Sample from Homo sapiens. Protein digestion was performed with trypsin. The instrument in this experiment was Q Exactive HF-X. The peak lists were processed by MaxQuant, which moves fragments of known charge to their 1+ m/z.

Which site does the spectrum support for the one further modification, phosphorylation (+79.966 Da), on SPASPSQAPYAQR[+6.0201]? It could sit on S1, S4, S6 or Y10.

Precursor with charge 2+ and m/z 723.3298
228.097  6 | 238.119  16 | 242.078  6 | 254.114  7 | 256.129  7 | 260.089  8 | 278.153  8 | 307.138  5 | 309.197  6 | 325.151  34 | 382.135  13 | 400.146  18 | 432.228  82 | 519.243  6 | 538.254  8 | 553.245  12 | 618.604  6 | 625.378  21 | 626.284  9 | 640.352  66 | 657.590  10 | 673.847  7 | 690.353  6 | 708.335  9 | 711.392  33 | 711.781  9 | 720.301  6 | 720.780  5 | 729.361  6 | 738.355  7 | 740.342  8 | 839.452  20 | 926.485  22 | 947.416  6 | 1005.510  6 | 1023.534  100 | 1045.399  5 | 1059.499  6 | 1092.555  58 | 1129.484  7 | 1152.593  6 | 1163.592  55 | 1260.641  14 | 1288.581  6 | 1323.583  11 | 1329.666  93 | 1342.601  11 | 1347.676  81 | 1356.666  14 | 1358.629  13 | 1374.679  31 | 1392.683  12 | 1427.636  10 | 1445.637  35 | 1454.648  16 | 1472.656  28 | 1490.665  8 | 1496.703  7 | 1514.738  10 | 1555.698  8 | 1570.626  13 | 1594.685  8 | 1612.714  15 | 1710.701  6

ion(s): y8 at 926.485 and y9 at 1023.534 | fits: S4 | does not fit: S6. ion(s): b3 at 256.129 and y12 at 1358.629 | fits: S4 | does not fit: S1. What is seen for y5 at 640.352, y6 at 711.392 and y9 at 1023.534 fits S4 and does not fit Y10. The site turns out to be S4: SPAS[+79.9663]PSQAPYAQR[+6.0201].

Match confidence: 0.98
Interpreted peaks:
m/z 309.197: y2
m/z 640.352: y5
m/z 711.392: y6
m/z 839.452: y7
m/z 926.485: y8
m/z 1023.534: y9
m/z 1358.629: y12
m/z 256.129: b3
m/z 1005.510: y9-H2O
m/z 1092.555: y10-H3PO4
m/z 1163.592: y11-H3PO4
m/z 1260.641: y12-H3PO4
m/z 238.119: b3-H2O
m/z 325.151: b4-H3PO4
m/z 708.335: b8-H3PO4